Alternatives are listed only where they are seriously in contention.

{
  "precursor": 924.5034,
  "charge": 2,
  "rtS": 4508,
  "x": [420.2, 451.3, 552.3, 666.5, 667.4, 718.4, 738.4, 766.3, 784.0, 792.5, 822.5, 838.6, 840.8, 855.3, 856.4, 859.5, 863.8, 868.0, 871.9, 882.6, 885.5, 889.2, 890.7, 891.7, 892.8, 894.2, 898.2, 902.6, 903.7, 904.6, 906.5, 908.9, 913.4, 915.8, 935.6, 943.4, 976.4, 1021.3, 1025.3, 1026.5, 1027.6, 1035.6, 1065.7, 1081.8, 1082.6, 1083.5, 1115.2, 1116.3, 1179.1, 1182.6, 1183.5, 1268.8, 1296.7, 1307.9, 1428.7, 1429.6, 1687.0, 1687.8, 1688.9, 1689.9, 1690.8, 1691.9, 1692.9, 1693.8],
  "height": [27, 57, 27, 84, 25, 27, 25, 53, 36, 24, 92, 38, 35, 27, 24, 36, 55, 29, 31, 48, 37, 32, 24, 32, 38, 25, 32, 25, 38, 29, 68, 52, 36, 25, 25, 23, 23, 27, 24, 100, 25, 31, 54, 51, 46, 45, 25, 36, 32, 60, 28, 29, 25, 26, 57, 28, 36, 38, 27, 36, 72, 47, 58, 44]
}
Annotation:
* 451.3 = y(1) +K[+304.2071]
* 552.3 = y(2) +T
* 666.5 = y(3) +N
* 822.5 = y(5) +GV
* 935.6 = y(6) +L
* 1082.6 = y(7) +F
* 1268.8 = y(8) +W
* 1428.7 = y(9) +C[+57.0215]
* 420.2 = b(1) +[+304.2071]-D
* 766.3 = b(3) +C[+57.0215]W
* 913.4 = b(4) +F
* 1026.5 = b(5) +L
* 1182.6 = b(7) +GV
* 1296.7 = b(8) +N
* 738.4 = a(3)
* 885.5 = a(4)
* 915.8 = precursor-H2O++
* 667.4 = y(3) isotope
* 1027.6 = b(5) isotope
* 1183.5 = b(7) isotope
* 1429.6 = y(9) isotope
Top candidate: [+304.2071]-DC[+57.0215]WFLGVNTK[+304.2071]
Estimated probability: 99%
PTMs: a TMTpro tag on the N-terminus, carbamidomethylation on C2 and a TMTpro tag on K10
Molecular formula: C72[13C]14H132N16[15N]4O22S
Calculated monoisotopic mass: 1846.9897 Da
Precursor error: +1.4 ppm
Bonds covered: 8 of 9
Protein match: Protein eyes shut homolog (EYS, Q5T1H1)
Residues the ladder does not order: G6-V7

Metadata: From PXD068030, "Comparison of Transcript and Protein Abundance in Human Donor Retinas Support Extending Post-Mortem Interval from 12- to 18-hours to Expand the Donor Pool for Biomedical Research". Source organism: Homo sapiens. Conditions of this sample: material: retina (macular punch inferior to fovea); mixed in multiplex: post-mortem interval 12 h and 18 h, 7 donors; fraction: high pH fraction 32% acetonitrile. Peptides were generated by digestion with trypsin. These are CID spectra acquired on Orbitrap Eclipse. Low-resolution MS/MS; allow 0.5 m/z on fragment masses.